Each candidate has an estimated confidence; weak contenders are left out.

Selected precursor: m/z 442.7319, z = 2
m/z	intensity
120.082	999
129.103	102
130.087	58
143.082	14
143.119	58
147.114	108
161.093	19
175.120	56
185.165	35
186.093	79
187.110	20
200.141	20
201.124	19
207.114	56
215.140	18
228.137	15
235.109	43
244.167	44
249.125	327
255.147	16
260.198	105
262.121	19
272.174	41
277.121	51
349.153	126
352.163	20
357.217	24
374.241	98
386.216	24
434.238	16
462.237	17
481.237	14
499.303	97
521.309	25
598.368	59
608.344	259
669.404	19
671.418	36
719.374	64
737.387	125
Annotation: Imm-F 120.08, y1-H2O 129.10, y1-NH3 130.09, y1 147.11, internal NL-CO 200.14, internal SF-CO 207.11, internal NL 228.14, internal SF 235.11, a2 249.13, y2 260.20, internal FN 262.12, b2 277.12, internal SFN 349.15, y3-NH3 357.22, y3 374.24, internal SFNL 462.24, y4 521.31, y5 608.34, y6-H2O 719.37, y6 737.39
Hits:
#1 FESFNLK	very likely, 90%
#2 FESFNIK	long shot, 10%
The sequence fits with Ile and with Leu.
Modifications: none
Bond coverage: 6 of 6
Precursor neutral mass: 883.449 Da
Stretches of unproven order: none

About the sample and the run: Source species: Arabidopsis thaliana. Conditions of this sample: strain: Col-0; genotype: wild type; material: seedlings (cotyledons); treatment: lincomycin; time: 6 days after sowing; extract: soluble protein fraction. Proteins were proteolysed with trypsin. Recorded on Q Exactive.